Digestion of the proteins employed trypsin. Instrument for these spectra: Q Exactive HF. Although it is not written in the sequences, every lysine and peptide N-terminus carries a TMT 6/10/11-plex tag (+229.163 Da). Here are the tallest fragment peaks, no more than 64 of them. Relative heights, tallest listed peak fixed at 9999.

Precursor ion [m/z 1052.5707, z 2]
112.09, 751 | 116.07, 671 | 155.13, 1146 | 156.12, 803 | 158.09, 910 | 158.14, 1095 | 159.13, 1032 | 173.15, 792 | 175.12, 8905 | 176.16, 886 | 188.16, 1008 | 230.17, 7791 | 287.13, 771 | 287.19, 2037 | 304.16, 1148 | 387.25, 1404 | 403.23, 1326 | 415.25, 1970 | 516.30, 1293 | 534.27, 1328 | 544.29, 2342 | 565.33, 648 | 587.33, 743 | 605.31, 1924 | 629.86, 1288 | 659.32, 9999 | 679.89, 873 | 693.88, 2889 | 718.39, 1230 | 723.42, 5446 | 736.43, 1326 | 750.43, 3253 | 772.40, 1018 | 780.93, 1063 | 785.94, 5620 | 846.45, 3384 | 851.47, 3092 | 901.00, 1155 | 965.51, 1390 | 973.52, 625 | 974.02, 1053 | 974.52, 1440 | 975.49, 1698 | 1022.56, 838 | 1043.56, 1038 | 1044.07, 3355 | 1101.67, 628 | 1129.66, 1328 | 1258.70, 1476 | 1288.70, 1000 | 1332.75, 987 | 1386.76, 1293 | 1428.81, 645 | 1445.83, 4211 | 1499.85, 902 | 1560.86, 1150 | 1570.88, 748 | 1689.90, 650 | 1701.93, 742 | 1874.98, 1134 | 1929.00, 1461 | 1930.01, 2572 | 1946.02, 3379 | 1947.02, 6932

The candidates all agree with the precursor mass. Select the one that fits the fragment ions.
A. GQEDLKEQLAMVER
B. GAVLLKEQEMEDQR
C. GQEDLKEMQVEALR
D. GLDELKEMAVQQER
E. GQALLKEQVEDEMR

A fits best.

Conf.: confident, 99%
Marked peaks: 175.12 is y1; 304.16 is y2; 403.23 is y3; 534.27 is y4; 605.31 is y5; 718.39 is y6; 846.45 is y7; 975.49 is y8; 1332.75 is y9; 1445.83 is y10; 723.42 is y10^2; 1560.86 is y11; 780.93 is y11^2; 1689.90 is y12; 287.19 is b1; 415.25 is b2; 544.29 is b3; 659.32 is b4; 772.40 is b5; 1129.66 is b6; 1258.70 is b7; 629.86 is b7^2; 1386.76 is b8; 693.88 is b8^2; 1499.85 is b9; 750.43 is b9^2; 1570.88 is b10; 785.94 is b10^2; 1701.93 is b11; 851.47 is b11^2; 901.00 is b12^2; 965.51 is b13^2; 158.09 is y1-NH3; 287.13 is y2-NH3; 1428.81 is y10-NH3; 387.25 is a2; 516.30 is a3; 1101.67 is a6; 1043.56 is p-H2O^2; 1044.07 is p-NH3^2; 112.09 is imm R-NH3; 230.17 is whole tag